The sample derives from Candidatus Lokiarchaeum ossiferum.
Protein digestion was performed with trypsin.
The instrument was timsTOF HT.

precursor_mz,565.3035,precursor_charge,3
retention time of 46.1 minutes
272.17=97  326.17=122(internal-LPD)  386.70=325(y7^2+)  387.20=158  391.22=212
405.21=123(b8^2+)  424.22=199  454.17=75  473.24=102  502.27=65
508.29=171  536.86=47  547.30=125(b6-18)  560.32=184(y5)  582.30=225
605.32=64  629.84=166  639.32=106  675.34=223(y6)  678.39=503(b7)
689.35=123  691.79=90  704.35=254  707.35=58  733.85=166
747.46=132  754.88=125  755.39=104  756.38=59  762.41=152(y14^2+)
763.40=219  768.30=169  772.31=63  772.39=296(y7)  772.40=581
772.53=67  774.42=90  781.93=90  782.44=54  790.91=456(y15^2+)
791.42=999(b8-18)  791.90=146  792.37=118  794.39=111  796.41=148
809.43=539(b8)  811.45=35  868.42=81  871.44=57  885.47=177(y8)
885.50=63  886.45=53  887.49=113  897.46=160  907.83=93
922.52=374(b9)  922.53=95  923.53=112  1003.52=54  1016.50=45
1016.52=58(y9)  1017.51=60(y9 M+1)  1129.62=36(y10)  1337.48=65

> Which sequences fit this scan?
IGGLSHIMLPDSNAIR, 99%

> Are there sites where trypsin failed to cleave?
Missed cleavages: none.

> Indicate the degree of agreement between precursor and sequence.
Compared with the calculated m/z (565.3067), the error amounts to -5.6 ppm.

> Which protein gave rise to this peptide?
Probable chemoreceptor glutamine deamidase CheD (cheD, A0ABY6HMF4), residues 50 to 65.